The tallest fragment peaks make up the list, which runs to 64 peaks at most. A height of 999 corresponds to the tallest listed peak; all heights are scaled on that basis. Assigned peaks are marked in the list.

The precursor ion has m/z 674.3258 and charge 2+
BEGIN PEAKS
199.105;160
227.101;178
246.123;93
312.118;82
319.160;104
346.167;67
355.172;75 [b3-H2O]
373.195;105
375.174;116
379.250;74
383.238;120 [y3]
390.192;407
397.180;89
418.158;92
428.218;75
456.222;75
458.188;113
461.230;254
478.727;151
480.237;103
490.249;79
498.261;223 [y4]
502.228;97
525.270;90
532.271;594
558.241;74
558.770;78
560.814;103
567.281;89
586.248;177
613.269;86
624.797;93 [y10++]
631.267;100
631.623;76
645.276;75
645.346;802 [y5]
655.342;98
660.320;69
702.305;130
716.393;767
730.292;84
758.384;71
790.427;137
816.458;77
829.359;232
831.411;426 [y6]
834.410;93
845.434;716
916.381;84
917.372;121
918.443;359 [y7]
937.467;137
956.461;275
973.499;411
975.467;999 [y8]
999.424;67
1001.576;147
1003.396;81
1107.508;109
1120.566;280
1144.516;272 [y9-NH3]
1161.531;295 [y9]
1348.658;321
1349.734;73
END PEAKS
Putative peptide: VSWGSWFDHVK
Confidence in the match: confident, 99%
PTMs: none
Formula: C65H86N16O16
Precursor error: -2.8 ppm
Backbone bonds with an ion: 8 of 10
Observed mass: 1346.637 Da
Stretches of unproven order: H9-K11

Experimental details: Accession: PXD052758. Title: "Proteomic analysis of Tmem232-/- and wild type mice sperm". The sample is from Mus musculus. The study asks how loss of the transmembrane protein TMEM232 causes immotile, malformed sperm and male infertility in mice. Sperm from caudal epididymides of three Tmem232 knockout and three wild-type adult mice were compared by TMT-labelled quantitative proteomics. Experimental condition: material: sperm from caudal epididymis; time: 8 weeks old; multiplexed genotypes: Tmem232 knockout and wild type. Enzyme used for proteolysis: trypsin. Instrument of acquisition: timsTOF Pro. Charge deconvolution was applied to those fragments whose charge was readable.